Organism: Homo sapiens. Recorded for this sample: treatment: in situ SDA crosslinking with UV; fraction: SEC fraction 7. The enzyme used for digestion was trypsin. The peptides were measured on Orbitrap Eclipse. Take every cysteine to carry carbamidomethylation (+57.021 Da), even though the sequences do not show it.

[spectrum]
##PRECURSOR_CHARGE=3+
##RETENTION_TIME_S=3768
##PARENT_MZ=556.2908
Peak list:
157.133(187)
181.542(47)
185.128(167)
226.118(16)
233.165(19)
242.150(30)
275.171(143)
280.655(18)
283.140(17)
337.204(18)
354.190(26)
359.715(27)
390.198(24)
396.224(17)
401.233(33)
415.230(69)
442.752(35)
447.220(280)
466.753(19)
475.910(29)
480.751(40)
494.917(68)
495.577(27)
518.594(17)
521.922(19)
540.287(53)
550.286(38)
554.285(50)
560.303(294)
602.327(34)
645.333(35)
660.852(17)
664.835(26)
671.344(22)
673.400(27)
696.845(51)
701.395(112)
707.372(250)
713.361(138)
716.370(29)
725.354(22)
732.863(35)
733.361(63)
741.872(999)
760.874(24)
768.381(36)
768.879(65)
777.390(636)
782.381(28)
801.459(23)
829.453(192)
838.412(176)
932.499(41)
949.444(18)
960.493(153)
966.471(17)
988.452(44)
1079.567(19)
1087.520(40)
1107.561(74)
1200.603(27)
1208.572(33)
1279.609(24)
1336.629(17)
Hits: no peptide assigned